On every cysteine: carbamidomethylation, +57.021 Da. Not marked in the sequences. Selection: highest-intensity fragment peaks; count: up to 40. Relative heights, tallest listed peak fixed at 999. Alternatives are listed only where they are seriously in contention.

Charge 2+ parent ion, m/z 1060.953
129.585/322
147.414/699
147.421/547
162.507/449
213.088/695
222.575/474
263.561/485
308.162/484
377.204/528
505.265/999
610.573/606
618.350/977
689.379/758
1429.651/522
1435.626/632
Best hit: ETLDYSDNTM[Oxidation]DMAIQTEK
Confidence: low, 45%
Lower-ranked matches: ETLDYSDNTMDM[Oxidation]AIQTEK (very low, 15%); something unlisted (low, 40%)
Observed mass: 2119.891 Da
Identified fragments for the leading candidate: y3 at 377.20 | y4 at 505.27 | y5 at 618.35 | y6 at 689.38 | b2-H2O at 213.09

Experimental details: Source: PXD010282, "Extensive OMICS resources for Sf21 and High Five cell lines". Species listed for the study: Spodoptera frugiperda and Trichoplusia ni. The sample: strain: High Five; material: cells; extract: tryptic peptides, high pH reversed-phase prefractionated; method: MaxQuant Andromeda peak list, HCD FTMS. The protease used was trypsin. Note that fragments of known charge are reported as if singly charged.